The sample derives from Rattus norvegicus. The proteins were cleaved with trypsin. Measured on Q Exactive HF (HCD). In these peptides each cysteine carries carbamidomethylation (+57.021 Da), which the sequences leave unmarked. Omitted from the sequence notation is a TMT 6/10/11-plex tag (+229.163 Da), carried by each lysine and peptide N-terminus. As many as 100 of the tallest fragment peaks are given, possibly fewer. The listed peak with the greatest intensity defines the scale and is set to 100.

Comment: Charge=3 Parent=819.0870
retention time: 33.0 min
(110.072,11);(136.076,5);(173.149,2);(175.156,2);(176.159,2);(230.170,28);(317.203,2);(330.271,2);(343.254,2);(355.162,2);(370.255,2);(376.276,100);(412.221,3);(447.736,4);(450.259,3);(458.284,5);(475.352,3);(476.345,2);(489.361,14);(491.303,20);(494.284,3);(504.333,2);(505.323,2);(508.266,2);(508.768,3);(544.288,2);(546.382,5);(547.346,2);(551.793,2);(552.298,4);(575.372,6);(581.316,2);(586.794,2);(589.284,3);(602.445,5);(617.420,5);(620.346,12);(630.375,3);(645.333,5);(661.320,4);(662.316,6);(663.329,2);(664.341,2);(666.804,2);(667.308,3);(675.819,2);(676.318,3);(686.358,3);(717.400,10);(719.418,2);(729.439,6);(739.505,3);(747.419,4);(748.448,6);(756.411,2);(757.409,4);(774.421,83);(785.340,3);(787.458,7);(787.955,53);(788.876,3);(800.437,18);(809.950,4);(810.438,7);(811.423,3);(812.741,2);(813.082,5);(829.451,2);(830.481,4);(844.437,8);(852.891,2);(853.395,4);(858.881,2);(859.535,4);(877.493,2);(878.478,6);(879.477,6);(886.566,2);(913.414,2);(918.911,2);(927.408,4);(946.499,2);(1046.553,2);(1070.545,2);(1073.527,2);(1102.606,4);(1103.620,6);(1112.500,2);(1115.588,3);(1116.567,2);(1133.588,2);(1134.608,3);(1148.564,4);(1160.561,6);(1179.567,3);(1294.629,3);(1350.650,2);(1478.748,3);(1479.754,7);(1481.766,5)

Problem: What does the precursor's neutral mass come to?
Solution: Result 2454.239 Da; calc: (m/z − 1.00728) × 3.

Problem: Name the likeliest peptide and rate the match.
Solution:
* QQAEHAVEGDCDFHILK (secure, 99%)

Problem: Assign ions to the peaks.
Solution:
imm H	110.07
cleaved tag	230.17
y4²⁺	370.26
y1	376.28
b5²⁺	412.22
b6²⁺	447.74
y2	489.36
y7²⁺	581.32
y3	602.45
b4	686.36
y4	739.51
b12²⁺	785.34
p-H2O³⁺	813.08
b13²⁺	858.88
y5	886.57
b14²⁺	927.41
b10	1294.63

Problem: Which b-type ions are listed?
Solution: b4, b5, b6, b10, b12, b13 and b14.

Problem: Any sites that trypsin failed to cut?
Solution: Zero.